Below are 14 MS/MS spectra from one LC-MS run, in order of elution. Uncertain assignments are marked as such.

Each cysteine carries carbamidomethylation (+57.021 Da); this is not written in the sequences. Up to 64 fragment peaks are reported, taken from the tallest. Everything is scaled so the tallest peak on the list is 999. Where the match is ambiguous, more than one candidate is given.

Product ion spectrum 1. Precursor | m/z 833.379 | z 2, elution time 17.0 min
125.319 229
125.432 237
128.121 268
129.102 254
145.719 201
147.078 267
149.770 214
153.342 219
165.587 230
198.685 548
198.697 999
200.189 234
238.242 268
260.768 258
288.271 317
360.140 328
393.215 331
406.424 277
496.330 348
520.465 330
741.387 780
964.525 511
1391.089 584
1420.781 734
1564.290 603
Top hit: no peptide assigned
Measured neutral mass: 1664.743 Da

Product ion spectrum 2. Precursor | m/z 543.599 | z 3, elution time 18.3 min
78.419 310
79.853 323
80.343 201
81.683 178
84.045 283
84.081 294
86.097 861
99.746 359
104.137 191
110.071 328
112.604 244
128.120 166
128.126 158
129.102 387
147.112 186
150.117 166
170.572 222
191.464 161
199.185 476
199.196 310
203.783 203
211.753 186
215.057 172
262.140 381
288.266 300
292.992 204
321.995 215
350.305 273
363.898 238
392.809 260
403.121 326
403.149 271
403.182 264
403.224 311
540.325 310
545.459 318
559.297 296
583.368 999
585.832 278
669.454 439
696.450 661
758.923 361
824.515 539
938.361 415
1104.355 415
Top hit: no reliable match
Measured neutral mass: 1627.775 Da

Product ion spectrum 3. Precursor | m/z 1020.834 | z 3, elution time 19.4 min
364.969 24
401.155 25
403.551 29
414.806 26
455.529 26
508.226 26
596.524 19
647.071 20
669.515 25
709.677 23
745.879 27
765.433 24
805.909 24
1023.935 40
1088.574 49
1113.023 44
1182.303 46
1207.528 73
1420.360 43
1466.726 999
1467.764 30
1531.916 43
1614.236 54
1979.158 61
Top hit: unassigned
Measured neutral mass: 3059.480 Da

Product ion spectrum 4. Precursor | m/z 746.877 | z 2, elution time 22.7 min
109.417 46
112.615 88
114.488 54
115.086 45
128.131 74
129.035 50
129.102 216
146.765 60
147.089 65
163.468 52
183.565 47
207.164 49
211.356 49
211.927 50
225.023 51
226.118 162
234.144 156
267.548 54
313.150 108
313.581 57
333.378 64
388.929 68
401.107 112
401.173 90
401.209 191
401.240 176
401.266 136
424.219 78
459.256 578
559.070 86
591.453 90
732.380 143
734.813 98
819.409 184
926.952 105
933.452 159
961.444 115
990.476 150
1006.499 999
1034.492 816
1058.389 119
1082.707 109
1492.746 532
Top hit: unassigned
Measured neutral mass: 1491.739 Da

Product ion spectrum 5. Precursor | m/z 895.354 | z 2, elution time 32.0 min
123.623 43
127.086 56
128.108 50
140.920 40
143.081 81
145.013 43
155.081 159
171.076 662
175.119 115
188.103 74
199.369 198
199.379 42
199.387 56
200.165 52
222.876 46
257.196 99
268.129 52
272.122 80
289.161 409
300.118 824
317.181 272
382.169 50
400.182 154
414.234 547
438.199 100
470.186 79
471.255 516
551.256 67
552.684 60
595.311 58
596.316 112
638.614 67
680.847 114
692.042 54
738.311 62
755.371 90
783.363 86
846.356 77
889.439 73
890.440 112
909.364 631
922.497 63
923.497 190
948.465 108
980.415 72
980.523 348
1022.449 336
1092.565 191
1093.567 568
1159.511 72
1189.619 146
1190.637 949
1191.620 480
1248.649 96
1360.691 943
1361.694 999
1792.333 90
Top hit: unidentified
Measured neutral mass: 1788.693 Da

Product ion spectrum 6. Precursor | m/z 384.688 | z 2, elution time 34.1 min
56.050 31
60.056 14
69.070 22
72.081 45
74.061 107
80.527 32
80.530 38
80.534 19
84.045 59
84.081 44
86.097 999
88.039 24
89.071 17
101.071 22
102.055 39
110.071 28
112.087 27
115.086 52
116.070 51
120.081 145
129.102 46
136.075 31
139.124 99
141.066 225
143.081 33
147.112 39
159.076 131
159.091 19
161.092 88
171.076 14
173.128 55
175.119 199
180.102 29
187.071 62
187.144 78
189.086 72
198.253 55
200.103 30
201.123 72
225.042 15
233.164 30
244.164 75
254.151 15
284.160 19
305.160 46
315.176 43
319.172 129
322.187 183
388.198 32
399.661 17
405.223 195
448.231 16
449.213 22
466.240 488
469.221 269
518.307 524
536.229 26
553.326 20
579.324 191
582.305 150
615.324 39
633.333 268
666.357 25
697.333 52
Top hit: no peptide assigned
Measured neutral mass: 767.361 Da

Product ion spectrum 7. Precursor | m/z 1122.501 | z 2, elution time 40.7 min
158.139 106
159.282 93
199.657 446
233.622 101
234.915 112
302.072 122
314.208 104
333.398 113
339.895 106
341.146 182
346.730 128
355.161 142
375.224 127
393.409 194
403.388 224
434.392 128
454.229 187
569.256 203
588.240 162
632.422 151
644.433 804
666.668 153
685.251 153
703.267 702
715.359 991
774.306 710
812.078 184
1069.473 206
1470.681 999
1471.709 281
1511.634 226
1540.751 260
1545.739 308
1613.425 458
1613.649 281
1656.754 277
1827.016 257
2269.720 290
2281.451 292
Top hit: none found
Measured neutral mass: 2242.987 Da

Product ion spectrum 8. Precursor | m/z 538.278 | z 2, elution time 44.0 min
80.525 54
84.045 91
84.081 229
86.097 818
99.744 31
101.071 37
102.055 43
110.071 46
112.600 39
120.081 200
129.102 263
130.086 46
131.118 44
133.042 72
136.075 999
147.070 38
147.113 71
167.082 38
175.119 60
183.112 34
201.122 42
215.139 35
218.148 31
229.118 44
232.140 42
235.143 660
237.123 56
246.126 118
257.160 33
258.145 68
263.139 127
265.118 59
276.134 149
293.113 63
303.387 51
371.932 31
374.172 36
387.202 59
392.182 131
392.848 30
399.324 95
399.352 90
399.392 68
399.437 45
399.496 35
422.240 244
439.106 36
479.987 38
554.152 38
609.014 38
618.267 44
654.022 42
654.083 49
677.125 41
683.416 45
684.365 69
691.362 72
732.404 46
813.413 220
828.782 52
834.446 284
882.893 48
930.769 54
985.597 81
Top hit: YVEYVFQK, weak
Measured neutral mass: 1074.541 Da
Fragment annotation:
- Y immonium, 136.08
- a2, 235.14
- y1-H2O, 129.10
- y3, 422.24
- K-NH3 immonium, 84.08
- y6, 813.41
- F immonium, 120.08
- int FQ, 276.13
- b3, 392.18
- b2, 263.14
- E-H2O immonium, 84.05
- y1, 147.11
- y5, 684.37
- y2-NH3, 258.15
- int EY, 293.11
- int EY-CO, 265.12
- y1-NH3, 130.09
- int VE, 229.12
- E immonium, 102.06
- int VE-CO, 201.12
- Q immonium, 101.07
- b3-H2O, 374.17
- y2-H2O, 257.16

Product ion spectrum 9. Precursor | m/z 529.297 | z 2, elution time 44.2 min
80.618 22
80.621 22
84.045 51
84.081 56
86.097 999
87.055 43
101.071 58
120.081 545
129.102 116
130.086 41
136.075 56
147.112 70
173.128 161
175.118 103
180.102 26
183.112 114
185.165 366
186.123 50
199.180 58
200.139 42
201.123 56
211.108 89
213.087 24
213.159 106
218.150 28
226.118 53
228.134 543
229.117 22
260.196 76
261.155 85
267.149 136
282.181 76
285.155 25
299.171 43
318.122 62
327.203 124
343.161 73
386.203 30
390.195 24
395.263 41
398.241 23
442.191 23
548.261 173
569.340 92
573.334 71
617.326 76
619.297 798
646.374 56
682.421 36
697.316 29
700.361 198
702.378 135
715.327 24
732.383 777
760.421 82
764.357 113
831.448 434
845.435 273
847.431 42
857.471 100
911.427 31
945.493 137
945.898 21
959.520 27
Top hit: SLPNTIGDLK, moderate; or VLLDNLENK, very weak
Another sequence also explains some of the peaks.
Measured neutral mass: 1056.579 Da
Fragment annotation for the first candidate:
- L/I immonium, 86.10
- a2, 173.13
- y1-H2O, 129.10
- b2-H2O, 183.11
- y8, 857.47
- y7, 760.42
- y2, 260.20
- y1, 147.11
- y6, 646.37
- K-NH3 immonium, 84.08
- b2, 201.12
- N immonium, 87.06
- y1-NH3, 130.09
- int NTIG, 386.20
Probable co-eluting peptide: LNVLANVCR [z=2] - y1 175.12, b2 228.13, b3 327.20, y4 548.26, y5 619.30, y6 732.38, y7 831.45, y8 945.49

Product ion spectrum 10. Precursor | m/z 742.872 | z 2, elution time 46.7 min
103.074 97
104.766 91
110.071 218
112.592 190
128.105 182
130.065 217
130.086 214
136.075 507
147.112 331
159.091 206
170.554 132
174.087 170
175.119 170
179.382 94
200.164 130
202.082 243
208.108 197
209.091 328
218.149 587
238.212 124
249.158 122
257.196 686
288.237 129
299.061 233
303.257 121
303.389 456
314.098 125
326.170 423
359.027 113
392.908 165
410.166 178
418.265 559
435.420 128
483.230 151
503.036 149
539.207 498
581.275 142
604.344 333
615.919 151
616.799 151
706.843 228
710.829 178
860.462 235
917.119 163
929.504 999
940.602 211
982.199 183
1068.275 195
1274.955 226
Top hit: QPSNEPVEWSIAK, strong
Share of listed intensity explained: 40% | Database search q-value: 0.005 | From protein: Choline O-acetyltransferase (A0A3Q0KP43) | Species: Schistosoma mansoni | Measured neutral mass: 1483.729 Da | Residues whose order the peaks leave open: Q1-E5, P6-E8, S10-I11
Fragment annotation:
- y8, 929.50
- y2, 218.15
- y4, 418.27
- b5-NH3, 539.21
- int EPV, 326.17
- y5, 604.34
- y1, 147.11
- b2-NH3, 209.09
- y1-NH3, 130.09
- W immonium, 159.09
- b2-H2O, 208.11
- b4-NH3, 410.17

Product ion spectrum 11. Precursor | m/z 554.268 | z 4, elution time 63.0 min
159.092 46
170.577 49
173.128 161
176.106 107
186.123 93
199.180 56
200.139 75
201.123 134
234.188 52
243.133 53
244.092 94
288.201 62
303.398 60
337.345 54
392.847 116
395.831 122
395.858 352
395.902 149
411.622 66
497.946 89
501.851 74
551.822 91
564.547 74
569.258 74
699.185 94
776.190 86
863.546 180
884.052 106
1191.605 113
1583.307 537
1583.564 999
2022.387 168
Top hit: unknown
Measured neutral mass: 2213.043 Da

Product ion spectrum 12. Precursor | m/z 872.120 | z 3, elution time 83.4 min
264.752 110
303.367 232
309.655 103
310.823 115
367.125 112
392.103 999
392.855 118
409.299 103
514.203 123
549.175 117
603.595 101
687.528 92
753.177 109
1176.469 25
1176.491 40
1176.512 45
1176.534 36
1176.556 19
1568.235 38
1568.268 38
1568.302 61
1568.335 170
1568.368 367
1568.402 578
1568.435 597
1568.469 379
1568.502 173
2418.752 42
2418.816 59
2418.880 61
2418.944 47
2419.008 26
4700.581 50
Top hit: KSKQCPILSVPSLM[+15.9949]SPVQIDENK, very weak
Measured neutral mass: 2613.338 Da
Fragment annotation:
- y5^2, 309.66
- y10, 1176.56

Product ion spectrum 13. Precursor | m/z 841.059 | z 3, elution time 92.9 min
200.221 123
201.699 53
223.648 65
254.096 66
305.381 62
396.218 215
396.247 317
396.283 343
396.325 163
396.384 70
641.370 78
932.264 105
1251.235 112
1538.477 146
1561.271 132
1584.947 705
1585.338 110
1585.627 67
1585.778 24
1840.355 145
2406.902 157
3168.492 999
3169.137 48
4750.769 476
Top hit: none found
Measured neutral mass: 2520.155 Da

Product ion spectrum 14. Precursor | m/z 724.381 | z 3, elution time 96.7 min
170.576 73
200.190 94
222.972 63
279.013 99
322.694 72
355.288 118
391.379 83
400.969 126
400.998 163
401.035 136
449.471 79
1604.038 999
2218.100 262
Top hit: unassigned
Measured neutral mass: 2170.121 Da

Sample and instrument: Sample source (organism): Schistosoma mansoni. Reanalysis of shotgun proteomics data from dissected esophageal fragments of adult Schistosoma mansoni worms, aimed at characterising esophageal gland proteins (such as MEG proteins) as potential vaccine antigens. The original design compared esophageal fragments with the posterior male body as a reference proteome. Sample details: material: esophageal fragment of adult worm; time: adult, 45 days after mouse infection. The digesting enzyme was trypsin. Instrument = Q Exactive HF.